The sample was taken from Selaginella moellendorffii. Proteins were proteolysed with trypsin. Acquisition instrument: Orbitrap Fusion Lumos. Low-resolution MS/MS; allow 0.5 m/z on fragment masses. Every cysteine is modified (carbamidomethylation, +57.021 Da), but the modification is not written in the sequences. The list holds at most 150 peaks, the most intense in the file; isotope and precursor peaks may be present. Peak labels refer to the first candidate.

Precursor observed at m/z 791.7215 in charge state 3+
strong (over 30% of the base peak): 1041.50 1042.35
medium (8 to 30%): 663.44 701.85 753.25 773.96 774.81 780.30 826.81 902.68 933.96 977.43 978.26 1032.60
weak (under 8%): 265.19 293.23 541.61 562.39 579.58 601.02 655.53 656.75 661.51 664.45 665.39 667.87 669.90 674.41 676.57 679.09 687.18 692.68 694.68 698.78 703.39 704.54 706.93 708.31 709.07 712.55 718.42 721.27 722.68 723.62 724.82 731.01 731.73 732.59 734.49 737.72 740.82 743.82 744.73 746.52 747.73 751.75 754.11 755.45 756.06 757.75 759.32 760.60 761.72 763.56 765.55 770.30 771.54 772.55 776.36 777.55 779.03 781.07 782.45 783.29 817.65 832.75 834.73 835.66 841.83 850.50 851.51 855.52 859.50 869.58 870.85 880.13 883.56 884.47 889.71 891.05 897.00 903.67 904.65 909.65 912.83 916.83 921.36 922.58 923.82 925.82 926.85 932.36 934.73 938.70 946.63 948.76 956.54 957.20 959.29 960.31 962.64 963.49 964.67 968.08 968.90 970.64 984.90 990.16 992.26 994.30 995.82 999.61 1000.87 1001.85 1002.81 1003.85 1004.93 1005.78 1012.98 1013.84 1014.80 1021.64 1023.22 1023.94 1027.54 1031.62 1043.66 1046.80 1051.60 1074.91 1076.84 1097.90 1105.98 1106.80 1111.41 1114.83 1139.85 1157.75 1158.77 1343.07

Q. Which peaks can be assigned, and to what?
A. 855.52 -> y(6), 999.61 -> y(8), 753.25 -> y(13)++, 826.81 -> y(14)++, 933.96 -> y(16)++, 977.43 -> y(17)++, 1041.50 -> y(19)++, 265.19 -> a(2)

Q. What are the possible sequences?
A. YEGASTLFGPHTLSGYLQEFR, 0.99

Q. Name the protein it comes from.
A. Neutral ceramidase (SELMODRAFT_167350, D8R2M6), residues 551 to 571; it is shared, with other genes numbering 1.